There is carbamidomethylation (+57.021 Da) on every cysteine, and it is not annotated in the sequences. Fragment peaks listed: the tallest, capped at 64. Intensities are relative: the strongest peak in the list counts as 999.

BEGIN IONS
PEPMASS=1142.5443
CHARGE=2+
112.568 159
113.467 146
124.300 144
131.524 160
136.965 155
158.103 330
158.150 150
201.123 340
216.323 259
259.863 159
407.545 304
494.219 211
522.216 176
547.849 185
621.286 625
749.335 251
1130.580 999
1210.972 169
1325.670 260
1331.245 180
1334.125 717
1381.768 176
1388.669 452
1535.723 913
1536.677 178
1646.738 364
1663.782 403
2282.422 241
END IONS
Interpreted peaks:
1130.580	y10+
1388.669	y12+ +EE
1535.723	y13+ +F
1663.782	y14+ +Q
522.216	b5+
621.286	b6+ +V
749.335	b7+ +Q
1646.738	y14-NH3+
494.219	a5+
Top hit: TGEAYVQFEEPEM(+15.99)ANQALLK
Estimated probability: 90%
Not ruled out: none found
Theoretical neutral mass: 2283.0729 Da | Mass error: +0.5 ppm | Intensity explained: 50% | Cleavages seen: 5 of 19 | Measured neutral mass: 2283.074 Da

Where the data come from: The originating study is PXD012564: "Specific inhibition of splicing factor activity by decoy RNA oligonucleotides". Species: Homo sapiens. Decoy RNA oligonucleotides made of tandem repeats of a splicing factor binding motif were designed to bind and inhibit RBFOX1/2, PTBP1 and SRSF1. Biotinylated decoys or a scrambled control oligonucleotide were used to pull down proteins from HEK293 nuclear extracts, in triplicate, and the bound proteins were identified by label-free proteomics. Sample conditions: strain: HEK293; material: nuclear extract; extract: biotinylated RNA oligonucleotide pull-down. Enzyme: trypsin. Instrument | Q Exactive. The peak lists were processed by MaxQuant, which moves fragments of known charge to their 1+ m/z.